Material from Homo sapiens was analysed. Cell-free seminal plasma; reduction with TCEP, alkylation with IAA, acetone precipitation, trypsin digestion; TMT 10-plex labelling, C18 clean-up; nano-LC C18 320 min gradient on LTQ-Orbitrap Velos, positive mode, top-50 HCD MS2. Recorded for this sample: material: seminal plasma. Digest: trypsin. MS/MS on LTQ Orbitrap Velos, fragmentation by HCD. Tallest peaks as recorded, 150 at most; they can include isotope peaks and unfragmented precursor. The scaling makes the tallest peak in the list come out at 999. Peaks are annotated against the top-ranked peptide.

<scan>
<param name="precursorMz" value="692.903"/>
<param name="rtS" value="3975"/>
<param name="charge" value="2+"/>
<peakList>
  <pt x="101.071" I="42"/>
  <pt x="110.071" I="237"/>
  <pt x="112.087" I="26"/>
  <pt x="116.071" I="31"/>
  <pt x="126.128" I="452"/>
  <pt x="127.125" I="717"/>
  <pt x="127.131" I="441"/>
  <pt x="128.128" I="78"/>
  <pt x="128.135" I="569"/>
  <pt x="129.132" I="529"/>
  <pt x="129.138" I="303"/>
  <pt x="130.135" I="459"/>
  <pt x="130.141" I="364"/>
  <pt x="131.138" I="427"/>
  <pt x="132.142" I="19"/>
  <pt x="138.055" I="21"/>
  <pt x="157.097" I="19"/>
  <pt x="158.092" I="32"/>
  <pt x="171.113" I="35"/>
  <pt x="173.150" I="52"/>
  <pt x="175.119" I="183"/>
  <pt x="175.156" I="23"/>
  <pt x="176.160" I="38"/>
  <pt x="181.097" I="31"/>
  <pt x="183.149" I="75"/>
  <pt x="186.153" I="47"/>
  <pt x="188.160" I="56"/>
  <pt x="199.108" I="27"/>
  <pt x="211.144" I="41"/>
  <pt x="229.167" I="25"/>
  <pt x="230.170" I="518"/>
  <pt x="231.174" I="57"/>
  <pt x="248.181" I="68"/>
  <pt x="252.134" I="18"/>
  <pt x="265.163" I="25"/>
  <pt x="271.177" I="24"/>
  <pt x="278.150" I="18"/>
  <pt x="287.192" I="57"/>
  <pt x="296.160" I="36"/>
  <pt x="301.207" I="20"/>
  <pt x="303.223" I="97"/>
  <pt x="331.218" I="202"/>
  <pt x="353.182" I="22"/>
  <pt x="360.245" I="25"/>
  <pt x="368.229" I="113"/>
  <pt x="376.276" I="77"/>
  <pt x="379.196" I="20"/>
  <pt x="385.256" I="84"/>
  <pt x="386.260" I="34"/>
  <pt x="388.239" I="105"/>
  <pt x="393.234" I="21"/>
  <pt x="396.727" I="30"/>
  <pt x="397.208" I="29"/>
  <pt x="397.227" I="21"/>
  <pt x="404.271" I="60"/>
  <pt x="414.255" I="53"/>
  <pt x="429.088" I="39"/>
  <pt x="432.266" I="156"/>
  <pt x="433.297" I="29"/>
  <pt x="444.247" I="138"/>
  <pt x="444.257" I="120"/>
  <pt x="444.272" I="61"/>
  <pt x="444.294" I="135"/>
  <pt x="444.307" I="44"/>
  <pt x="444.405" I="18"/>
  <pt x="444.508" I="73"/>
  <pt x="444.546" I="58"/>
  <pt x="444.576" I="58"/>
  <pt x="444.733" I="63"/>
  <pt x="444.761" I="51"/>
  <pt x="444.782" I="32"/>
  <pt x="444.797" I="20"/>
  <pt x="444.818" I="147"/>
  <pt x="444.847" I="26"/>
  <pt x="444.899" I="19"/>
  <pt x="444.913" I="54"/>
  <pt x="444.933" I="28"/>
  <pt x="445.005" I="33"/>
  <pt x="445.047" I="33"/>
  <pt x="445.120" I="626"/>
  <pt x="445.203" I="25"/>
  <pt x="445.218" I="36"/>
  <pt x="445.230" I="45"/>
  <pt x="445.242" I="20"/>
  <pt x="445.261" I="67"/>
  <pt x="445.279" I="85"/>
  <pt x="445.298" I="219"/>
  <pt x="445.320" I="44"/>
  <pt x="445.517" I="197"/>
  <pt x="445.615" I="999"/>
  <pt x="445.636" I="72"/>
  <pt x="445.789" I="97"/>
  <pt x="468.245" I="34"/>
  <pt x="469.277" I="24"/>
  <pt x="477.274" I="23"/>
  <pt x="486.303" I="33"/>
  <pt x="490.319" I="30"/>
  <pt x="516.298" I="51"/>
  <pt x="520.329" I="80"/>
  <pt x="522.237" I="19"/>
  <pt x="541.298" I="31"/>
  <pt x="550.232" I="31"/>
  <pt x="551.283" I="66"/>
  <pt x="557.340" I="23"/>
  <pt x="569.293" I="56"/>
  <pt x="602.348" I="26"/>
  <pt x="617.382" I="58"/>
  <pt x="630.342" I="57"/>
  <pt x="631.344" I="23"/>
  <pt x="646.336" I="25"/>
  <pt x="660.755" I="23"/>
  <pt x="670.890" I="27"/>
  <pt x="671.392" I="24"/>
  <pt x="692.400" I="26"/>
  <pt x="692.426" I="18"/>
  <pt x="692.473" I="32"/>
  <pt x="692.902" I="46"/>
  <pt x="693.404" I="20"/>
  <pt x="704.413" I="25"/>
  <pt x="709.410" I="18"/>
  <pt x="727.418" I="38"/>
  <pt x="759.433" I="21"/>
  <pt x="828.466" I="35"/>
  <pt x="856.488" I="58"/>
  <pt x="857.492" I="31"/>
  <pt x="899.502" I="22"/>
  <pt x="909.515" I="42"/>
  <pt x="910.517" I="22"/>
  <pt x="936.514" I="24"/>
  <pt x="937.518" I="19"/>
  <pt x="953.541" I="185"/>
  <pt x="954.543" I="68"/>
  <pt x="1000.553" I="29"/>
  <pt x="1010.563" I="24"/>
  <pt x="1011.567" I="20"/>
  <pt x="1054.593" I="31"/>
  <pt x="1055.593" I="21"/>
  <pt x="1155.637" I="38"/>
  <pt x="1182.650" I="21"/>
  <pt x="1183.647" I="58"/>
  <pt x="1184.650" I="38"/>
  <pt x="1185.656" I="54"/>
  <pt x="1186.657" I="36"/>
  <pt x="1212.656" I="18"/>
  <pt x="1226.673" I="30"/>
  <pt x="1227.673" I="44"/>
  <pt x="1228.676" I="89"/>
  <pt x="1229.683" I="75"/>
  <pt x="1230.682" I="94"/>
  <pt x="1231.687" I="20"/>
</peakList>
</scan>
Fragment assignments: y1 (175.119), y3 (385.256), y4 (486.303), y5 (557.340), y7 (759.433), y8 (856.488), y9 (953.541), y9^2 (477.274), y10 (1054.593), b1 (331.218), b2 (432.266), b5 (727.418), b6 (828.466), b7 (899.502), b8 (1000.553), y1-17 (158.092), y2-17 (271.177), y3-17 (368.229), y4-17 (469.277), y9-17 (936.514), b2-18 (414.255), b5-18 (709.410), a1 (303.223), a2 (404.271), p^2 (692.902), immonium R-17 (112.087), whole tag (230.170), tag reporter (126.128), tag reporter (127.125), tag reporter (127.131), tag reporter (128.128), tag reporter (128.135), tag reporter (129.132), tag reporter (129.138), tag reporter (130.135), tag reporter (130.141), tag reporter (131.138), tag reporter+i (132.142), whole tag+i (231.174), y3+i (386.260), p^2+i (693.404), y8+i (857.492), y9-17+i (937.518), y9+i (954.543), y10+i (1055.593)
Best hit: [+229.1629]-TTPPTTATPIR
Match confidence: confident
Other candidates: nothing close
Modifications: a TMT 6/10/11-plex tag on the N-terminus | Elemental formula: C58[13C]4H106N15[15N]O19 | Monoisotopic mass: 1383.7925 Da | Matched intensity: 50% | Organism: Homo sapiens | Neutral mass: 1383.791 Da | Order not shown by the fragments: P9-I10